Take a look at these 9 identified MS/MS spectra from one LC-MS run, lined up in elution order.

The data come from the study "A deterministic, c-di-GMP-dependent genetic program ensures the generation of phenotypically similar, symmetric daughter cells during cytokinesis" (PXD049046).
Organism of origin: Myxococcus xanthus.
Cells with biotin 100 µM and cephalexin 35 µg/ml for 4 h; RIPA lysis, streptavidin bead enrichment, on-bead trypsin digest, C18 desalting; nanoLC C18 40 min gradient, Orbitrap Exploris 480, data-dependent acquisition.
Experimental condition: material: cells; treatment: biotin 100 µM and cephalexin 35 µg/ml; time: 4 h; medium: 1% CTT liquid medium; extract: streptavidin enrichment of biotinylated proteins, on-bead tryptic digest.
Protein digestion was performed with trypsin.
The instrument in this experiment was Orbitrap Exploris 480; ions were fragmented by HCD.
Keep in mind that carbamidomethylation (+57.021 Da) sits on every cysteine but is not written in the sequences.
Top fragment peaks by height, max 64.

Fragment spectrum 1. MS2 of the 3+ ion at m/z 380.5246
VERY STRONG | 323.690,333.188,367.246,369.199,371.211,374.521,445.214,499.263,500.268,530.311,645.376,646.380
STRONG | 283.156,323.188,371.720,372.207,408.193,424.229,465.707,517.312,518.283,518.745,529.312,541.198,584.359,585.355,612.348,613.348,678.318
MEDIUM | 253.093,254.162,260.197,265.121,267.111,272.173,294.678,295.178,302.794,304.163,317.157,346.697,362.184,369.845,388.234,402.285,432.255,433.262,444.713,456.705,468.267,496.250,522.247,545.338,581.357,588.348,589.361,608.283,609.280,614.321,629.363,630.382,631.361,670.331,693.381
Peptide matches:
1. EYHEIVHGR - 0.90
Source protein: Lipoprotein (MXAN_4844, Q1D2W8)
Species: Myxococcus xanthus
Measured neutral mass: 1138.552 Da
Fragment assignments:
  369.199 y3
  468.267 y4
  581.357 y5
  424.229 y7++
  283.156 y7+++
  693.381 y6-NH3
  346.697 y6-H2O++
  541.198 b4-H2O
  265.121 a2
  374.521 precursor-H2O+++

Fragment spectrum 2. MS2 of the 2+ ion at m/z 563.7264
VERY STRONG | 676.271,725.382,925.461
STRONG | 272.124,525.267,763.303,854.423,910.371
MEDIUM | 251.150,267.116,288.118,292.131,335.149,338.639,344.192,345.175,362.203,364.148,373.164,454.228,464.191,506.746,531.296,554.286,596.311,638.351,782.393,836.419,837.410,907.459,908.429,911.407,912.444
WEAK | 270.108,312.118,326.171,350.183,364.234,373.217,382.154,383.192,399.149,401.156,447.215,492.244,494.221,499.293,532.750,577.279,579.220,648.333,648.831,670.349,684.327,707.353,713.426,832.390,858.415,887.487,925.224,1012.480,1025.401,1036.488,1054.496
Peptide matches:
1. TDFSPDECR - 0.99
Measured neutral mass: 1125.438 Da
Fragment assignments:
  335.149 y2
  464.191 y3
  579.220 y4
  676.271 y5
  338.639 y5++
  763.303 y6
  382.154 y6++
  910.371 y7
  1025.401 y8
  364.148 b3
Probable co-eluting peptide: AEAESLYQSK [z=2] - b3 272.124, y3 362.203, y4 525.267, y5 638.351, y6 725.382, y7 854.423, y8 925.461, y9 1054.496

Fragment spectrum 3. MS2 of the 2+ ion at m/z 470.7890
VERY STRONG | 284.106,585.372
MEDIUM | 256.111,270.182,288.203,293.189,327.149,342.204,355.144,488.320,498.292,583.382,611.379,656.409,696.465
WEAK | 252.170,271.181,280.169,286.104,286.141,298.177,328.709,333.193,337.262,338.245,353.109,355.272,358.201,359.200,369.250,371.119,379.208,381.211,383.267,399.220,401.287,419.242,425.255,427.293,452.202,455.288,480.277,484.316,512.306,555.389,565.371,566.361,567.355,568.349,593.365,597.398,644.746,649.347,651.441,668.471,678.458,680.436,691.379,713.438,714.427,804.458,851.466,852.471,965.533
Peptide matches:
1. IKLEVLPE - 0.90
Source protein: Large ribosomal subunit protein bL9 (rplI, Q1D289)
Species: Myxococcus xanthus
Measured neutral mass: 939.563 Da
Fragment assignments:
  358.201 y3
  355.272 b3
  484.316 b4
  583.382 b5
  696.465 b6
  337.262 b3-H2O
  338.245 b3-NH3
  565.371 b5-H2O
  566.361 b5-NH3
  678.458 b6-H2O
  555.389 a5
  668.471 a6

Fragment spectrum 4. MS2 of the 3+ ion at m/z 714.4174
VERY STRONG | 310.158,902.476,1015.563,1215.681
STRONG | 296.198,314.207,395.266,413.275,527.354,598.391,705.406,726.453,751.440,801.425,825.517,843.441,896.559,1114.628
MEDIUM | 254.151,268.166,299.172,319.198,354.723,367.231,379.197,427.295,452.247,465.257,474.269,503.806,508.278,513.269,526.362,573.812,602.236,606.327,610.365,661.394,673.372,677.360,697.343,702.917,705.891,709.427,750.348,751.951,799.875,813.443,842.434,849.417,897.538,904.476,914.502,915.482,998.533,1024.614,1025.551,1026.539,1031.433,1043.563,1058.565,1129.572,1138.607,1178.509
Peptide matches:
1. VAPVVSSPPPSVQAVQAPAIVK - 0.90
Source protein: Non-ribosomal peptide synthase/polyketide synthase Ta1 (MXAN_3935, Q1D5F8)
Species: Myxococcus xanthus
Measured neutral mass: 2140.230 Da
Fragment assignments:
  527.354 y5
  598.391 y6
  726.453 y7
  825.517 y8
  896.559 y9
  1024.614 y10
  702.917 y14++
  751.440 y15++
  268.166 b3
  367.231 b4
  413.275 y4-NH3
  709.427 y7-NH3
  296.198 internal-PVV
  299.172 internal-VQA
  379.197 internal-SPPP
  606.327 internal-PPPSVQ

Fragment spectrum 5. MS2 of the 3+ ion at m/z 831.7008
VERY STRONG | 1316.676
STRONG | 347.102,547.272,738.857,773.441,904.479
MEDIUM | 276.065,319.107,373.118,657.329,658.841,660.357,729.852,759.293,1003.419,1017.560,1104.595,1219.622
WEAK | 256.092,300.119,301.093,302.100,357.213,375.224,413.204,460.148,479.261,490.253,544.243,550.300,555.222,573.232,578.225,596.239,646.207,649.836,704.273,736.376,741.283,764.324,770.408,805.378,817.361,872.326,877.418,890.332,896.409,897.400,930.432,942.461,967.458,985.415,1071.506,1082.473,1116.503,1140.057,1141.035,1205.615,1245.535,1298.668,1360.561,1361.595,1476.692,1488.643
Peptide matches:
1. FAM(+15.99)ETPALQQDYDACWAGFQK - 0.90
Source protein: Homogentisate 1,2-dioxygenase (hmgA, Q1D8L9)
Species: Myxococcus xanthus
Measured neutral mass: 2492.081 Da
Fragment assignments:
  479.261 y4
  550.300 y5
  736.376 y6
  896.409 y7
  967.458 y8
  1082.473 y9
  1245.535 y10
  1360.561 y11
  596.239 b5
  764.324 b7
  877.418 b8
  578.225 b5-H2O
  1116.503 b10-NH3
Probable co-eluting peptide: ADCPDSLMLIGDEVK [z=2] - b3 347.102, y3 375.224, y4 490.253, y5 547.272, y6 660.357, b7 759.293, y7 773.441, b8 890.332, y8 904.479, b9 1003.419, y9 1017.560, y10 1104.595, y11 1219.622, y12 1316.676

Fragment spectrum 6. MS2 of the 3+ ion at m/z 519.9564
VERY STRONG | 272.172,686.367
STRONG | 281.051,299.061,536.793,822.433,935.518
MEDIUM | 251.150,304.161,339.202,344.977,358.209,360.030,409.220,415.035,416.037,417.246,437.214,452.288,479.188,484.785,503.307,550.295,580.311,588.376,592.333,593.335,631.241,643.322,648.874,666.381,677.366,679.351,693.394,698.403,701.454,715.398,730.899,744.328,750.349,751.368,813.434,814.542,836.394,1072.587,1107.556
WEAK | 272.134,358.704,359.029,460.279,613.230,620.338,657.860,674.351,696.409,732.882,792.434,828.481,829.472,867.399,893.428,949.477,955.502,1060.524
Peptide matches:
1. PESMDAIILKDVVK - 0.90
Measured neutral mass: 1556.847 Da
Fragment assignments:
  460.279 y4
  588.376 y5
  701.454 y6
  814.542 y7
  666.381 y12++
  730.899 y13++
  631.241 b6
  744.328 b7
  657.860 y12-NH3++
  613.230 b6-H2O
Probable co-eluting peptide: GMGELHLEIYIER [z=3] - y2 304.161, y3 417.246, y4 580.311, y5 693.394, y6 822.433, y7 935.518, y8 1072.587

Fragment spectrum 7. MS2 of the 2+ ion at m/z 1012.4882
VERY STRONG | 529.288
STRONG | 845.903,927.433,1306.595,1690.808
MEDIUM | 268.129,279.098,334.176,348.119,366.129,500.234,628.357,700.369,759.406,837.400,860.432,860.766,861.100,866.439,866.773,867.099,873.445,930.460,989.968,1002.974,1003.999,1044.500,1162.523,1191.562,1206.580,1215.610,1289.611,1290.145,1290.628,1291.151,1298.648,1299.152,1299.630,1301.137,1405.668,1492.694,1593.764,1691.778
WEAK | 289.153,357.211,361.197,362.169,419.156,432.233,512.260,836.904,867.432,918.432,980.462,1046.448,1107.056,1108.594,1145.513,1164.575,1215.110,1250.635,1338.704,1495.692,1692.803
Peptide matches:
1. GIYPTSVDFNGNMVPAWR - 0.99
Measured neutral mass: 2022.962 Da
Fragment assignments:
  361.197 y2
  432.233 y3
  529.288 y4
  628.357 y5
  759.406 y6
  873.445 y7
  930.460 y8
  1044.500 y9
  1191.562 y10
  1306.595 y11
  1405.668 y12
  1492.694 y13
  1593.764 y14
  1690.808 y15
  845.903 y15++
  927.433 y16++
  334.176 b3
  980.462 b9
  1495.692 b14
  512.260 y4-NH3
  836.904 y15-H2O++
  837.400 y15-NH3++
  918.432 y16-H2O++
  700.369 b7-H2O
  362.169 internal-YPT
  500.234 internal-PTSVD

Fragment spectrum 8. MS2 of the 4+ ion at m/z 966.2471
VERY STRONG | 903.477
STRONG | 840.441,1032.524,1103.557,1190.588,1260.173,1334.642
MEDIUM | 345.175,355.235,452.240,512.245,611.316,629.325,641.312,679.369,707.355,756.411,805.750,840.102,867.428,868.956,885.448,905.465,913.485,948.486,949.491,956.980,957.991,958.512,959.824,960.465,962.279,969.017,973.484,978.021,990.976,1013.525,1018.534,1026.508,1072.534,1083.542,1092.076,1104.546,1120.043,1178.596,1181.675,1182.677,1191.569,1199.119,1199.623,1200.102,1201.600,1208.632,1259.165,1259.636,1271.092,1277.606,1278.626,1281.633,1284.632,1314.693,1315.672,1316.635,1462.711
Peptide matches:
1. GTVSGQVLSTDLRPLTEVTVEMTIGSSAEPVSTVSDAK - 0.90
Source protein: Carboxypeptidase regulatory-like domain-containing protein (HNV28_22700, A0A7Y4IKZ4)
Species: Myxococcus xanthus
Measured neutral mass: 3860.959 Da
Fragment assignments:
  707.355 y7
  903.477 y9
  452.240 y9++
  1032.524 y10
  1103.557 y11
  1190.588 y12
  1277.606 y13
  1334.642 y14
  345.175 b4
  629.325 b7
  1314.693 b13
  978.021 b19++
  1092.076 b21++
  1316.635 y14-H2O
  512.245 b6-H2O
  611.316 b7-H2O
  868.956 b17-H2O++
  969.017 b19-H2O++
  1199.119 b23-H2O++
  1199.623 b23-NH3++

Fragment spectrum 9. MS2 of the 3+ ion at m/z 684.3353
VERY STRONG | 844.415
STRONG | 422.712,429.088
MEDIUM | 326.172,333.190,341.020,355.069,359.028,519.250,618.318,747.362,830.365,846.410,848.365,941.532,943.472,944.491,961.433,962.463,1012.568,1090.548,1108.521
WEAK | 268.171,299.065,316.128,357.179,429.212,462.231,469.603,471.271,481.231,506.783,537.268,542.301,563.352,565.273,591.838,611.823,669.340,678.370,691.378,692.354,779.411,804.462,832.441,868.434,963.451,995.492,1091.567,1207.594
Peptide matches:
1. MGSSGIWELFVPEVGEGTR - 0.99
Source protein: 1,4-alpha-glucan branching enzyme GlgB (glgB, Q1D654)
Species: Myxococcus xanthus
Measured neutral mass: 2049.984 Da
Fragment assignments:
  333.190 y3
  462.231 y4
  519.250 y5
  618.318 y6
  747.362 y7
  844.415 y8
  422.712 y8++
  943.472 y9
  1090.548 y10
  848.365 b8
  961.433 b9
  1108.521 b10
  1207.594 b11
  537.268 y10-NH3++
  830.365 b8-H2O
  316.128 internal-WE
  326.172 internal-VPE
  429.212 internal-IWE
Probable co-eluting peptide: ADVAAHITGTVWK [z=2] - b4 357.179, b6 565.273, y6 691.378, y7 804.462